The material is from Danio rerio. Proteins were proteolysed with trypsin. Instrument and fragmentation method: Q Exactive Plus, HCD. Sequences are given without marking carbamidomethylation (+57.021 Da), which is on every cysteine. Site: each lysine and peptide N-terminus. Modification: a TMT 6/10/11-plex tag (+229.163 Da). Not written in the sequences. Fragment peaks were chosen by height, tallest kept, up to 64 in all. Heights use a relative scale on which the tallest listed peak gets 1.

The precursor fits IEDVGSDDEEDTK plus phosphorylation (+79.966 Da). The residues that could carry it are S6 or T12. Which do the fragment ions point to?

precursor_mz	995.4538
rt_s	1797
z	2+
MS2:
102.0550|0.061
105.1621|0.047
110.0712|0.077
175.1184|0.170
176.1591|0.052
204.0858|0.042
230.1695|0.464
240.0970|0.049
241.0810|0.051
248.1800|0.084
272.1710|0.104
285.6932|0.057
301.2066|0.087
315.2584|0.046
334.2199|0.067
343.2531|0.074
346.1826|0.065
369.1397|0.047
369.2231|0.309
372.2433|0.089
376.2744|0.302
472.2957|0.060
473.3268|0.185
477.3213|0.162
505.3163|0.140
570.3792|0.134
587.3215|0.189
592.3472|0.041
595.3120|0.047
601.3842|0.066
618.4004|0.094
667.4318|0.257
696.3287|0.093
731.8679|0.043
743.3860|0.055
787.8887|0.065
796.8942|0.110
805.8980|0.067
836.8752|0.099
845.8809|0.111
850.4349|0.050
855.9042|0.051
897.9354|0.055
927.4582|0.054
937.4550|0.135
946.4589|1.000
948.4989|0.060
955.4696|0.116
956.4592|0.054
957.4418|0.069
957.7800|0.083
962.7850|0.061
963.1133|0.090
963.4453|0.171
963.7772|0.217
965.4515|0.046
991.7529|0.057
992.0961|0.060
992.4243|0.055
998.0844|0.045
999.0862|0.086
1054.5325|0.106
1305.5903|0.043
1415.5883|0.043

For y2 at 477.3213, y5 at 850.4349 and y6 at 965.4515, S6 gives a match and placement on T12 gives none. Modified at S6: IEDVGS[Phospho]DDEEDTK.

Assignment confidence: 0.99
Explained peaks:
prec-H3PO4++	946.4589
tag ion	230.1695
y1	376.2744
b3	587.3215
y2	477.3213
b1	343.2531
imm E	102.0550
b2	472.2957
b7-H3PO4	927.4582
y5	850.4349
a1	315.2584
y6	965.4515
y10-H3PO4	1305.5903
b11-H3PO4	1415.5883
y3	592.3472